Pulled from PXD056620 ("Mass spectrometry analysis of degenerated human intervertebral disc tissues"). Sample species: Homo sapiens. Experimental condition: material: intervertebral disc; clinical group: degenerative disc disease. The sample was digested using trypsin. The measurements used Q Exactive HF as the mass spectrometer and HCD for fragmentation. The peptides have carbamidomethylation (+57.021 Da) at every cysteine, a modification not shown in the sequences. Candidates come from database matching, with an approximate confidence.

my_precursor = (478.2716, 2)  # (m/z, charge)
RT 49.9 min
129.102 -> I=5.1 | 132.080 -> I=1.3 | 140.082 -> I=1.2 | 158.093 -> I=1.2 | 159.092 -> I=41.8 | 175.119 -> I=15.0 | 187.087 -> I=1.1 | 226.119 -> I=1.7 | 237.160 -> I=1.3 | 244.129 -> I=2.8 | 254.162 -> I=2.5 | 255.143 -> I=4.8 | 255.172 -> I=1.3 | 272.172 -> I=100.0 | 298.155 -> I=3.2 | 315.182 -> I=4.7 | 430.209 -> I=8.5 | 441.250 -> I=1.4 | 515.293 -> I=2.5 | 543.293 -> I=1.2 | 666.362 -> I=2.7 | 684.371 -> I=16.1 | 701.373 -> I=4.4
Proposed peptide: LWSSPLPR
Reliability: favoured
Neutral mass: 954.529 Da
Peak annotations:
129.102 -> I=5.1 [?] | 132.080 -> I=1.3 [?] | 140.082 -> I=1.2 [?] | 158.093 -> I=1.2 [y1-NH3] | 159.092 -> I=41.8 [imm W] | 175.119 -> I=15.0 [y1] | 187.087 -> I=1.1 [?] | 226.119 -> I=1.7 [?] | 237.160 -> I=1.3 [?] | 244.129 -> I=2.8 [?] | 254.162 -> I=2.5 [y2-H2O] | 255.143 -> I=4.8 [y2-NH3] | 255.172 -> I=1.3 [?] | 272.172 -> I=100.0 [y2] | 298.155 -> I=3.2 [?] | 315.182 -> I=4.7 [?] | 430.209 -> I=8.5 [?] | 441.250 -> I=1.4 [?] | 515.293 -> I=2.5 [?] | 543.293 -> I=1.2 [?] | 666.362 -> I=2.7 [b6-H2O] | 684.371 -> I=16.1 [b6] | 701.373 -> I=4.4 [?]